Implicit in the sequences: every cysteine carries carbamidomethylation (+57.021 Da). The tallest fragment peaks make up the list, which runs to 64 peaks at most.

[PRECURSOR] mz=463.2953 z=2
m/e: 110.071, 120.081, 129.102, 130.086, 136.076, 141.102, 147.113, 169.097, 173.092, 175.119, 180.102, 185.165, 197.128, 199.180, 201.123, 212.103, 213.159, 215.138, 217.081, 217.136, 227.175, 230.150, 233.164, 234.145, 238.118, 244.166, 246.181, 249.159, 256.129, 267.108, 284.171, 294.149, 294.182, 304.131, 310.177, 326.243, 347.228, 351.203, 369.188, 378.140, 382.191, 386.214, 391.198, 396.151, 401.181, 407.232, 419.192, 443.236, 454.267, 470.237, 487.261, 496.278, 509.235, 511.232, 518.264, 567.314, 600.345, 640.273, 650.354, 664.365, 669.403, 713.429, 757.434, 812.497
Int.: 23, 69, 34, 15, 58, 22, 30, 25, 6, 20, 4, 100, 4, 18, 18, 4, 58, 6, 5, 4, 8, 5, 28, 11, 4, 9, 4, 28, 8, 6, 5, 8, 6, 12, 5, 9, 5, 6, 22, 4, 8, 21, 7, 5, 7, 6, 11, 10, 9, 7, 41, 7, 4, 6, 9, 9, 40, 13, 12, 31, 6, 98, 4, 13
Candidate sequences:
#1 LVLITPNR (near certain, 99%)
Modifications: none | Calculated monoisotopic mass: 924.5757 Da | Matched intensity: 39% | Backbone bonds with an ion: 6 of 7 | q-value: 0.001 | Stretches of unproven order: P6-N7
Fragment ions: 185.17 [a2]; 713.43 [y6]; 213.16 [b2]; 487.26 [y4]; 600.35 [y5]; 369.19 [y3-NH3]; 386.21 [y3]; 175.12 [y1]; 812.50 [y7]; 326.24 [b3]; 470.24 [y4-NH3]

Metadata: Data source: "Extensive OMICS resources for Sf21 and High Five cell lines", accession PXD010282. The study covers Spodoptera frugiperda and Trichoplusia ni. Recorded for this sample: strain: Sf21; material: cells; extract: tryptic peptides, high pH reversed-phase prefractionated; method: MaxQuant Andromeda peak list, HCD FTMS. The proteins were cleaved with trypsin. The peak lists were processed by MaxQuant, which moves fragments of known charge to their 1+ m/z.